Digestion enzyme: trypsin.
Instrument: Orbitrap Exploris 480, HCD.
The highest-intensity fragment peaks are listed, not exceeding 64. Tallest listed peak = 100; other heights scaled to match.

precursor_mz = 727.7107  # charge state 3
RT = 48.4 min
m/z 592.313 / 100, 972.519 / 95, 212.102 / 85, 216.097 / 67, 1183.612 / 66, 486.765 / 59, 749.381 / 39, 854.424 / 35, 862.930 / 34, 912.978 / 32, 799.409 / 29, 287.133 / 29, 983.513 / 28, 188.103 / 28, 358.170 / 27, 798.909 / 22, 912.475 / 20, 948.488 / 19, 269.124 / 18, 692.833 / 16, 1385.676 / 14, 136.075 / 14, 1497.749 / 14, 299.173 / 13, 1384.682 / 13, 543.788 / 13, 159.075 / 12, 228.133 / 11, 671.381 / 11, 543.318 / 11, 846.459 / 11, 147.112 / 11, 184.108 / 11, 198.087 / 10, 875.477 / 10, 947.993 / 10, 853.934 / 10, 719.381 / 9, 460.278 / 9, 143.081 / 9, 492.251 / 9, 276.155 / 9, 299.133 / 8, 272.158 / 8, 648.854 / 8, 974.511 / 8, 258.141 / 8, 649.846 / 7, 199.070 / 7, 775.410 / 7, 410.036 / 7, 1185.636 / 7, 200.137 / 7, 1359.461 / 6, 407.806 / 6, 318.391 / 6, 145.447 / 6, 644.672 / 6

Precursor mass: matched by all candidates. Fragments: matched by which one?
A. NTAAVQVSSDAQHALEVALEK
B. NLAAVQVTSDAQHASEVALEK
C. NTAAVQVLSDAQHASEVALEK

C fits best. A count of matched b and y ions gives 13 for A, 10 for B and 17 for C.

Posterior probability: 99%
Annotated peaks: 216.10 (b2+), 749.38 (y14++), 854.42 (y16-NH3++), 862.93 (y16++), 912.98 (y17++ iso1), 799.41 (y15++ iso1), 287.13 (b3+), 983.51 (y9+), 188.10 (a2+), 358.17 (b4+), 798.91 (y15++), 912.48 (y17++), 948.49 (y18++ iso1), 269.12 (b3-H2O+), 692.83 (y13++), 1385.68 (y13+ iso1), 1497.75 (y14+), 299.17 (internal AVQ), 1384.68 (y13+), 159.08 (internal AS), 228.13 (internal VQ), 846.46 (y8+), 147.11 (y1+), 198.09 (b2-H2O+), 947.99 (y18++), 853.93 (y16-H2O++), 460.28 (y4+), 143.08 (internal AA), 276.16 (y2+), 974.51 (y19-H2O++), 258.14 (y2-H2O+), 199.07 (b2-NH3+), 775.41 (y7+), 200.14 (internal VQ-CO)